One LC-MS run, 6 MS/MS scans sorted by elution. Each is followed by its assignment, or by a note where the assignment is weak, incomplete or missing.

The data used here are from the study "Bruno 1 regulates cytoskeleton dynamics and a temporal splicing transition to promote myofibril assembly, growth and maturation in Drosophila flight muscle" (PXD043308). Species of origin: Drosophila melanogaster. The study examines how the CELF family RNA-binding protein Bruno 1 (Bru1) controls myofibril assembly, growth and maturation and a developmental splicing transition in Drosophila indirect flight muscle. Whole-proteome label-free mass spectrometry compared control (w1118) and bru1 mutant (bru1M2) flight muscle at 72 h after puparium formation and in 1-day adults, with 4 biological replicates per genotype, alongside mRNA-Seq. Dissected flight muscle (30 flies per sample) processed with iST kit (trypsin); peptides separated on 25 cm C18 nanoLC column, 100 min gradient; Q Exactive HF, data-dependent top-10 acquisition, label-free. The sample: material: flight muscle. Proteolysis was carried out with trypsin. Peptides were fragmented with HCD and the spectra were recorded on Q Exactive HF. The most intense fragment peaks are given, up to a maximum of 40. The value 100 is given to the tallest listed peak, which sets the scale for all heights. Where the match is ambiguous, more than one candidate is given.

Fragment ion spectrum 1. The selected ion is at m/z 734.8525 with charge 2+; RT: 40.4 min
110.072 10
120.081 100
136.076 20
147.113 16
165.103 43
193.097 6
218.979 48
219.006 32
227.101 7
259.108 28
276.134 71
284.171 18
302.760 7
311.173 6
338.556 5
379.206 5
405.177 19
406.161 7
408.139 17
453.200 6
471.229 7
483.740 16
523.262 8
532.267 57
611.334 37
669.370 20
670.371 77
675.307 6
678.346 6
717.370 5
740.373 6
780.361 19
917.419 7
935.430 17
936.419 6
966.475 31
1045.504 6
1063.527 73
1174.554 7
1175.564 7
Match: FQEPPEEPMVHK picked at isotope +1 (99%)
Calculated mass: 1466.6864 Da | Explained intensity: 59% | Protein: Limpet, isoform K (Lmpt, Q7KUQ6) | Protein's organism: Drosophila melanogaster | Stretches of unproven order: F1-Q2, P5-E6, P8-V10
Identified fragments: immonium H (110.072) | immonium F (120.081) | y1 (147.113) | EP internal (227.101) | b2-NH3 (259.108) | b2 (276.134) | y2 (284.171) | b3 (405.177) | EPPE internal (453.200) | y8^2 (483.740) | y9-H2O^2 (523.262) | y9^2 (532.267) | y5 (611.334) | y6 (740.373) | b8-H2O (936.419) | y8 (966.475) | y9-H2O (1045.504) | y9 (1063.527) | y10-H2O (1174.554) | y10-H2O+i (1175.564)

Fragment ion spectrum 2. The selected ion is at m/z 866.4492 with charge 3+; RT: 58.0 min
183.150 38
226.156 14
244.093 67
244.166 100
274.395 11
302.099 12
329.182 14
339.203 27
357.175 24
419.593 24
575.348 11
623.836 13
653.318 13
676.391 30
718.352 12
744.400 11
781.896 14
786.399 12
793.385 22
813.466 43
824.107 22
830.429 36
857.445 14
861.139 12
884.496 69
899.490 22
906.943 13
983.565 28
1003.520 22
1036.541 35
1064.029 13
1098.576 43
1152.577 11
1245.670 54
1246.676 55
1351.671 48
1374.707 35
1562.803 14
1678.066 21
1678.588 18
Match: PLQAEFHLSEAQPIHLEANVEPK (90%)
Calculated mass: 2596.3286 Da | Explained intensity: 36% | Protein: Titin (sls, Q9I7U4) | Protein's organism: Drosophila melanogaster | Stretches of unproven order: P1-Q3, A4-E10, A11-Q12, P13-I14, A18-E21, P22-K23
Identified fragments: a2 (183.150) | y2-H2O (226.156) | y2 (244.166) | y6^2 (329.182) | b3 (339.203) | y11^2 (623.836) | y7 (786.399) | y8 (899.490) | y9 (1036.541) | b10 (1152.577) | y11 (1246.676) | b12 (1351.671)

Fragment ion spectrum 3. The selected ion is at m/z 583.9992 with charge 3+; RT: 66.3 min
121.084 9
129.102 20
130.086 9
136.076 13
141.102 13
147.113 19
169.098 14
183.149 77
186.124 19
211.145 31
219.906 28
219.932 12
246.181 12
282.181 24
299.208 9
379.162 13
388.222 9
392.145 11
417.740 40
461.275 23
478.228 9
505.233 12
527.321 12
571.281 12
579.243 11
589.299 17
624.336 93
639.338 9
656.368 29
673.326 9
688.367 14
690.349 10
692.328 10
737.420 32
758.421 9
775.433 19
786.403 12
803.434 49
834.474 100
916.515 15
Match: IK[+57.0215]LDEFLPIYSQVK (65%); [+57.0215]-IKLDEFLPIYSQVK (10%); something unlisted (25%)
Identified fragments under the best match: y1-H2O (129.102) | y1-NH3 (130.086) | immonium Y (136.076) | b2-H2O^2 (141.102) | y1 (147.113) | LP-CO internal (183.149) | LP internal (211.145) | y2 (246.181) | b2-NH3 (282.181) | b2 (299.208) | YSQ internal (379.162) | DEF internal (392.145) | y7^2 (417.740) | y4 (461.275) | YSQV internal (478.228) | LDEF internal (505.233) | b4 (527.321) | PIYSQ internal (589.299) | y5 (624.336) | b5-NH3 (639.338) | b5 (656.368) | PIYSQV internal (688.367) | y6 (737.420) | a6 (775.433) | b6-NH3 (786.403) | b6 (803.434) | y7 (834.474) | b7 (916.515)

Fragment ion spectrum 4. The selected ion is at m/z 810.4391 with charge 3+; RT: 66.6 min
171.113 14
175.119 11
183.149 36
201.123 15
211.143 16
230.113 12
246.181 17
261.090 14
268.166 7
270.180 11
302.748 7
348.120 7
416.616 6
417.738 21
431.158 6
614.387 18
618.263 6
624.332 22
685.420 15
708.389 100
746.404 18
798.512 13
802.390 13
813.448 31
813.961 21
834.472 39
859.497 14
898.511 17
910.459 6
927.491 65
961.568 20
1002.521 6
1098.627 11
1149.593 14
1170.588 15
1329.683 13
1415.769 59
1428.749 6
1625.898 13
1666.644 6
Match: ISMETAGLPIPGYHYIAPSAIVK picked at isotope +1 (90%)
Calculated mass: 2427.2872 Da | Explained intensity: 60% | Protein: Mushroom-body expressed, isoform H (mub, M9NGB9) | Protein's organism: Drosophila melanogaster | Stretches of unproven order: I1-S2, M3-A6, G7-L8, P9-I10, P11-Y13, P18-I21, V22-K23
Identified fragments: GL internal (171.113) | LP-CO internal (183.149) | b2 (201.123) | LP internal (211.143) | TAG internal (230.113) | y2 (246.181) | ME internal (261.090) | GLP internal (268.166) | SME internal (348.120) | y6 (614.387) | PGYHY internal (618.263) | y7 (685.420) | y13^2 (708.389) | y8 (798.512) | y15^2 (813.448) | y17^2 (898.511) | y9 (961.568) | y10 (1098.627) | b12-H2O (1149.593) | y13 (1415.769) | y15 (1625.898)

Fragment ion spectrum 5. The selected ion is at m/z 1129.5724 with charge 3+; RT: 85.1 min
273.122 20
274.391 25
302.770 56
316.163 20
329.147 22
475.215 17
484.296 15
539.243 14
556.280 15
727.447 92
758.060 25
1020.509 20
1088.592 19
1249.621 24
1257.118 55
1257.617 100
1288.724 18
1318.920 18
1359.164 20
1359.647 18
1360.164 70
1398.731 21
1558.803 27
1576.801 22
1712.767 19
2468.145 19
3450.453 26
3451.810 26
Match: LNVDNLGFPVYDWLYSTWNHSHPTLLQR picked at isotope +1 (55%); something unlisted (45%)
Identified fragments: NVD internal (329.147) | PVYD internal (475.215) | b5-NH3 (539.243) | b5 (556.280) | y6 (727.447) | y9 (1088.592) | y20^2 (1257.118) | y20^2+i (1257.617) | y22^2 (1359.164) | y13-H2O (1558.803) | y13 (1576.801)

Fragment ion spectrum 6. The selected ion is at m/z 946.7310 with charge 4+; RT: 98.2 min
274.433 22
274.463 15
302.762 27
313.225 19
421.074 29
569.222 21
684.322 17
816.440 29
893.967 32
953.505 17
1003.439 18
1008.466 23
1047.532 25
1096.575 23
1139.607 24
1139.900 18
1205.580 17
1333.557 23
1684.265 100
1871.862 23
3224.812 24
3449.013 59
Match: ADC[+57.0215]TKGEQLVVTFAAGYIAGVFC[+57.0215]AIVSHPADTVVSK picked at isotope +2 (60%); something unlisted (40%)
Identified fragments: y8 (816.440) | y17^2 (893.967) | y9 (953.505) | b9 (1003.439) | y11 (1139.607)